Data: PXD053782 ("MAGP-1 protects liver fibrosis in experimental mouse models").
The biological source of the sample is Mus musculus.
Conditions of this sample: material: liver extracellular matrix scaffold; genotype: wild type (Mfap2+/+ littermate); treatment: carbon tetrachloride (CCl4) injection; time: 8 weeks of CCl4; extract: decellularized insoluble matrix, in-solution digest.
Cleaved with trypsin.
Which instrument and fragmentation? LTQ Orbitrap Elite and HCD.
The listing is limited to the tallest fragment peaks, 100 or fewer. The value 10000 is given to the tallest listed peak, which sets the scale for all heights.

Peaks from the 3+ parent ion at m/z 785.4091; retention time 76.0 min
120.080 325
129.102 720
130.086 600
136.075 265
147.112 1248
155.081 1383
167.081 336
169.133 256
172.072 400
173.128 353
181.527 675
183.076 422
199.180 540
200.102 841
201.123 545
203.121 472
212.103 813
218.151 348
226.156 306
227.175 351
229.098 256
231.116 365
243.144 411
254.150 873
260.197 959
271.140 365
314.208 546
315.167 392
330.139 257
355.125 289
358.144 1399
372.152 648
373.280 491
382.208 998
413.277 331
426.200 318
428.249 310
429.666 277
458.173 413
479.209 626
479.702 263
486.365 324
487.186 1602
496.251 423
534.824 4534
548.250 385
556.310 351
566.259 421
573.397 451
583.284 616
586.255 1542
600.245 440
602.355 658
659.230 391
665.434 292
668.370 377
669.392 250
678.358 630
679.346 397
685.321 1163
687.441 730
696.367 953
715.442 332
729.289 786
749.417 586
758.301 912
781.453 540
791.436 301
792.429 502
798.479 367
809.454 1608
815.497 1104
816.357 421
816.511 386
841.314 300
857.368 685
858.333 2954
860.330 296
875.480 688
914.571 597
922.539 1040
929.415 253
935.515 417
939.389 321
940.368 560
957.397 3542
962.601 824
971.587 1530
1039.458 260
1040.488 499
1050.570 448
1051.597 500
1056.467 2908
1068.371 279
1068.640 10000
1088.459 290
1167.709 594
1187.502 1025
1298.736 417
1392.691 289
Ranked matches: {"AQGDPMEEVVMVPGVQNSLLLK": "very high"}
Mods: none; Formula: C102H172N26O33S2; Theoretical neutral mass: 2353.2022 Da; Share of listed intensity explained: 67%; Bonds covered: 18 of 21; Order not shown by the fragments: A1-Q2, G3-D4, P5-M6
Fragment matches: 147.112 = y1, 260.197 = y2, 373.280 = y3, 486.365 = y4, 573.397 = y5, 687.441 = y6, 815.497 = y7, 914.571 = y8, 971.587 = y9, 1068.640 = y10, 534.824 = y10 2+, 1167.709 = y11, 200.102 = b2, 372.152 = b4, 600.245 = b6, 729.289 = b7, 858.333 = b8, 957.397 = b9, 1056.467 = b10, 1187.502 = b11, 129.102 = y1-H2O, 130.086 = y1-NH3, 798.479 = y7-NH3, 183.076 = b2-NH3, 355.125 = b4-NH3, 939.389 = b9-H2O, 940.368 = b9-NH3, 155.081 = internal PG, 173.128 = internal SL-CO, 201.123 = internal SL, 203.121 = internal VM-CO, 231.116 = internal VM, 254.150 = internal VPG, 314.208 = internal SLL, 315.167 = internal NSL, 330.139 = internal QNS, 358.144 = internal PME, 382.208 = internal PGVQ, 428.249 = internal NSLL, 487.186 = internal PMEE, 496.251 = internal PGVQN, 583.284 = internal PGVQNS, 586.255 = internal PMEEV, 685.321 = internal PMEEVV
Apparently also in the isolation window: ILNKPVPSLPNMDSVFAEAIAK [z=3] - 218.151 = y2, 227.175 = b2, 602.355 = y6, 665.434 = b6, 749.417 = y7, 935.515 = y9, 962.601 = b9, 1392.691 = y13